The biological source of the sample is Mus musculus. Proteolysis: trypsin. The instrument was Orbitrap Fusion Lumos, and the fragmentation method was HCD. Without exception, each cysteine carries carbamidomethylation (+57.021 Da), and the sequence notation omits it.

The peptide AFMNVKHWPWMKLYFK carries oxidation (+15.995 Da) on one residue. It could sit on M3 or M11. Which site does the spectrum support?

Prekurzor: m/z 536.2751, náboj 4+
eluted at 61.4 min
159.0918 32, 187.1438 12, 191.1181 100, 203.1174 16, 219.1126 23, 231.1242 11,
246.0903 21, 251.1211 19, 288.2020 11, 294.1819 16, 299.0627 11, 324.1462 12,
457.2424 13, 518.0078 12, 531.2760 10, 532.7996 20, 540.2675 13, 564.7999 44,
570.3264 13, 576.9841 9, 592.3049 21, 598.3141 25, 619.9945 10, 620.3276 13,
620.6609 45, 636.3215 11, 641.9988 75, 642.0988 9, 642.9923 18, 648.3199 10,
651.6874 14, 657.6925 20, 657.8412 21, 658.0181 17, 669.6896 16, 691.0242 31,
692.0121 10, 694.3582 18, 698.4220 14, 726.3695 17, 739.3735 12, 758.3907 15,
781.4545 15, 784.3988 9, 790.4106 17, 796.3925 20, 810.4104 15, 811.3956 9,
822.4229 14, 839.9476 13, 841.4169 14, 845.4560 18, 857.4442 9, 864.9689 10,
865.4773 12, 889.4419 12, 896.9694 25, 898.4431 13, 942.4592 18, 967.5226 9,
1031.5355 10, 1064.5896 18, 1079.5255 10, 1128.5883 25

Fits M11, not M3: y(8)++ at 564.7999, y(13)+++ at 598.3141 and y(13)++ at 896.9694. The residue carrying it is M11: AFMNVKHWPWM[+15.9949]KLYFK.

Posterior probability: 99%
Peak labels: 294.1819 y(2), 457.2424 y(3), 570.3264 y(4), 698.4220 y(5), 845.4560 y(6), 1031.5355 y(7), 1128.5883 y(8), 564.7999 y(8)++, 657.8412 y(9)++, 726.3695 y(10)++, 790.4106 y(11)++, 839.9476 y(12)++, 896.9694 y(13)++, 598.3141 y(13)+++, 641.9988 y(14)+++, 691.0242 y(15)+++, 219.1126 b(2), 781.4545 y(6)-CH4SO, 1064.5896 y(8)-CH4SO, 532.7996 y(8)-CH4SO++, 864.9689 y(13)-CH4SO++, 810.4104 b(7)-H2O, 811.3956 b(7)-NH3, 191.1181 a(2), 246.0903 internal-MN, 324.1462 internal-HW, 159.0918 W immonium, 865.4773 y(13)-CH4SO++ isotope